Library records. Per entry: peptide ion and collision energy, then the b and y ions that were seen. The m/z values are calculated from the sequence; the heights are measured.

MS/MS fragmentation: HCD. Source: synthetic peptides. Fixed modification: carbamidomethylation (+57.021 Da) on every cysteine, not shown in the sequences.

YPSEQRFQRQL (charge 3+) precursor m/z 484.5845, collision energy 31
132.102|1.0 <y1>;
260.160|1.0 <y2>;
261.123|2.0 <b2>;
416.262|1.2 <y3>;
488.278|15.8 <y7++>;
544.320|1.6 <y4>;
552.799|10.3 <y8++>;
596.315|87.5 <y9++>;
644.841|100.0 <y10++>;
691.389|2.0 <y5>

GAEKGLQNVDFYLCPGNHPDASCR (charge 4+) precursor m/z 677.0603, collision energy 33
129.066|6.5 <b2>;
175.119|5.1 <y1>;
258.108|1.5 <b3>;
335.150|1.7 <y2>;
342.687|3.5 <b7++>;
353.153|3.7 <y6++>;
370.830|1.8 <y10+++>;
386.203|4.1 <b4>;
399.709|11.5 <b8++>;
421.682|3.5 <y7++>;
422.182|5.2 <y3>;
424.173|2.4 <y11+++>;
443.225|4.3 <b5>;
449.243|3.7 <b9++>;
478.704|2.5 <y8++>;
493.219|19.0 <y4>;
506.757|4.8 <b10++>;
507.215|7.2 <y9++>;
555.741|100.0 <y10++>;
580.291|1.6 <b11++>;
608.246|3.6 <y5>;
635.756|46.1 <y11++>;
684.367|16.1 <b7>;
692.298|27.8 <y12++>;
705.298|49.1 <y6>;
773.830|17.7 <y13++>;
798.410|25.0 <b8>;
842.357|10.8 <y7>;
844.374|1.3 <b23+++>;
847.364|10.3 <y14++>;
897.479|2.7 <b9>;
904.878|14.7 <y15++>;
954.412|1.5 <y16++>;
956.400|2.7 <y8>;
1012.506|13.9 <b10>;
1110.474|32.1 <y10>;
1159.574|5.3 <b11>;
1270.505|5.7 <y11>;
1322.638|2.2 <b12>;
1383.589|1.8 <y12>

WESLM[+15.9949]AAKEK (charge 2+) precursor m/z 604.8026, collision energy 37
147.113|35.8 <y1>;
276.155|39.6 <y2>;
316.129|72.9 <b2>;
347.184|3.2 <y6++>;
403.161|29.6 <b3>;
404.250|68.3 <y3>;
447.242|9.9 <y8++>;
475.287|48.8 <y4>;
546.325|71.0 <y5>;
693.360|58.8 <y6>;
806.444|18.5 <y7>;
893.476|100.0 <y8>;
1022.519|41.5 <y9>

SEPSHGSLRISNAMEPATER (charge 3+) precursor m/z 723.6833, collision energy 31
175.119|23.3 <y1>;
217.082|20.6 <b2>;
287.153|9.7 <y5++>;
314.135|2.3 <b3>;
405.209|2.0 <y3>;
476.236|4.8 <b9++>;
538.226|3.3 <b5>;
573.299|52.0 <y5>;
633.315|1.6 <b12++>;
668.834|3.5 <b13++>;
687.843|5.4 <y12++>;
702.342|16.0 <y6>;
734.354|2.4 <b14++>;
744.385|3.5 <y13++>;
787.901|13.0 <y14++>;
795.363|1.6 <b8>;
798.875|3.0 <b15++>;
816.412|100.0 <y15++>;
833.382|8.9 <y7>;
884.942|34.5 <y16++>;
904.419|5.0 <y8>;
928.458|30.3 <y17++>;
933.444|3.0 <b18++>;
976.984|65.4 <y18++>;
1018.462|3.5 <y9>;
1041.505|1.8 <y19++>;
1105.494|4.2 <y10>;
1218.578|3.3 <y11>

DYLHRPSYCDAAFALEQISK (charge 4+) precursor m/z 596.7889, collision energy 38
147.113|26.5 <y1>;
234.145|24.8 <y2>;
279.098|18.8 <b2>;
347.229|9.5 <y3>;
475.287|12.2 <y4>;
516.749|4.2 <b8++>;
596.764|6.7 <b9++>;
604.330|27.1 <y5>;
654.277|100.0 <b10++>;
685.342|16.8 <b5>;
689.796|48.5 <b11++>;
717.414|30.4 <y6>;
725.314|30.7 <b12++>;
788.451|20.4 <y7>;
935.520|4.3 <y8>;
1307.547|4.1 <b10>

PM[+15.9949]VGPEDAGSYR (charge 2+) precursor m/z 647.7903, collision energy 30
175.119|4.9 <y1>;
245.095|94.7 <b2>;
338.182|1.1 <y2>;
344.164|29.6 <b3>;
401.185|11.9 <b4>;
447.701|4.6 <y8++>;
476.212|4.4 <y9++>;
482.236|6.4 <y4>;
525.746|3.0 <y10++>;
553.273|28.9 <y5>;
599.264|7.7 <y11++>;
627.281|3.4 <b6>;
668.300|8.6 <y6>;
742.308|5.4 <b7>;
797.342|1.5 <y7>;
894.395|54.4 <y8>;
951.417|100.0 <y9>;
957.398|1.1 <b10>;
1050.485|95.0 <y10>;
1197.521|8.1 <y11>

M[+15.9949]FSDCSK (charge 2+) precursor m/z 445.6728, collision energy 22
147.113|12.2 <y1>;
234.145|9.9 <y2>;
295.111|32.7 <b2>;
382.143|9.4 <b3>;
394.175|18.7 <y3>;
509.202|22.0 <y4>;
596.234|100.0 <y5>;
743.303|23.4 <y6>

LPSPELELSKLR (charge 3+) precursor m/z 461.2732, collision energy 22
175.119|0.9 <y1>;
211.144|13.5 <b2>;
252.169|1.2 <y4++>;
288.203|1.5 <y2>;
298.176|4.4 <b3>;
308.711|5.2 <y5++>;
373.232|1.0 <y6++>;
416.298|1.7 <y3>;
429.774|2.9 <y7++>;
494.295|2.8 <y8++>;
503.330|5.7 <y4>;
524.271|2.2 <b5>;
542.822|56.2 <y9++>;
586.338|84.7 <y10++>;
616.414|4.0 <y5>;
634.864|100.0 <y11++>;
637.356|1.9 <b6>;
745.457|2.5 <y6>;
766.398|3.4 <b7>;
858.541|1.5 <y7>;
879.482|0.5 <b8>;
987.583|0.4 <y8>;
1084.636|1.5 <y9>

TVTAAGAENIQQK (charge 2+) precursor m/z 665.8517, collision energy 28
147.113|7.2 <y1>;
201.123|54.6 <b2>;
275.171|11.0 <y2>;
302.171|23.6 <b3>;
373.208|12.2 <b4>;
403.230|16.5 <y3>;
415.722|0.6 <y7++>;
444.245|10.0 <b5>;
479.751|14.3 <y9++>;
501.267|1.8 <b6>;
515.270|4.3 <y10++>;
516.314|7.7 <y4>;
565.794|14.7 <y11++>;
572.304|1.8 <b7>;
630.357|16.7 <y5>;
701.346|1.6 <b8>;
759.400|23.8 <y6>;
815.389|1.6 <b9>;
830.437|18.5 <y7>;
887.458|100.0 <y8>;
928.473|2.9 <b10>;
958.495|65.7 <y9>;
1029.532|28.3 <y10>;
1056.532|0.7 <b11>;
1130.580|53.6 <y11>;
1184.591|0.6 <b12>

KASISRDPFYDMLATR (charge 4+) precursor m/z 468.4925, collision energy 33
174.106|2.1 <y3++>;
175.119|75.2 <y1>;
200.139|4.9 <b2>;
230.648|3.6 <y4++>;
276.167|19.0 <y2>;
287.171|3.4 <b3>;
296.168|1.5 <y5++>;
347.204|100.0 <y3>;
379.711|5.7 <b7++>;
400.255|2.0 <b4>;
428.238|6.2 <b8++>;
460.288|51.7 <y4>;
487.287|3.6 <b5>;
501.772|34.9 <b9++>;
583.304|10.5 <b10++>;
591.328|15.8 <y5>;
640.817|65.6 <b11++>;
706.337|12.8 <b12++>;
706.355|12.8 <y6>;
758.416|7.1 <b7>;
1002.537|1.9 <b9>;
1280.627|2.5 <b11>

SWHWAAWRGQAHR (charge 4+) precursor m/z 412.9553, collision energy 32
175.119|40.6 <y1>;
274.119|5.0 <b2>;
312.178|8.5 <y2>;
327.842|1.7 <y8+++>;
362.702|5.9 <y6++>;
383.215|5.6 <y3>;
411.178|14.9 <b3>;
455.741|37.3 <y7++>;
459.234|30.9 <y11+++>;
491.260|47.7 <y8++>;
526.779|85.7 <y9++>;
568.295|13.4 <y5>;
597.257|1.9 <b4>;
619.818|100.0 <y10++>;
668.294|1.5 <b5>;
688.348|9.9 <y11++>

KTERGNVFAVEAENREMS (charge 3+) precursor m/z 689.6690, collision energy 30
106.050|14.4 <y1>;
230.150|5.8 <b2>;
237.090|4.9 <y2>;
343.683|7.2 <b6++>;
359.193|5.0 <b3>;
383.163|7.7 <y6++>;
393.217|17.3 <b7++>;
466.751|40.7 <b8++>;
502.270|77.4 <b9++>;
522.234|8.1 <y4>;
551.804|22.7 <b10++>;
616.325|14.4 <b11++>;
636.277|42.1 <y5>;
686.358|13.1 <b6>;
765.320|38.9 <y6>;
785.426|30.3 <b7>;
836.357|100.0 <y7>;
932.495|19.1 <b8>;
965.399|89.2 <y8>;
1003.532|44.5 <b9>;
1064.468|41.6 <y9>;
1135.505|26.9 <y10>

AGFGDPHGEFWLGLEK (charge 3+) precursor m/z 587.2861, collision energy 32
129.066|15.9 <b2>;
147.113|10.2 <y1>;
276.155|9.6 <y2>;
333.156|1.1 <b4>;
389.239|3.2 <y3>;
446.261|22.0 <y4>;
448.183|4.1 <b5>;
559.345|11.8 <y5>;
608.311|35.5 <y10++>;
656.838|100.0 <y11++>;
714.351|3.2 <y12++>;
742.852|33.0 <b14++>;
742.862|33.0 <y13++>;
745.424|5.9 <y6>;
816.396|19.7 <y14++>;
844.907|39.3 <y15++>;
892.493|8.0 <y7>;
1015.427|0.5 <b10>;
1021.535|4.5 <y8>;
1078.557|33.5 <y9>;
1201.506|0.8 <b11>;
1215.616|5.8 <y10>;
1312.668|3.9 <y11>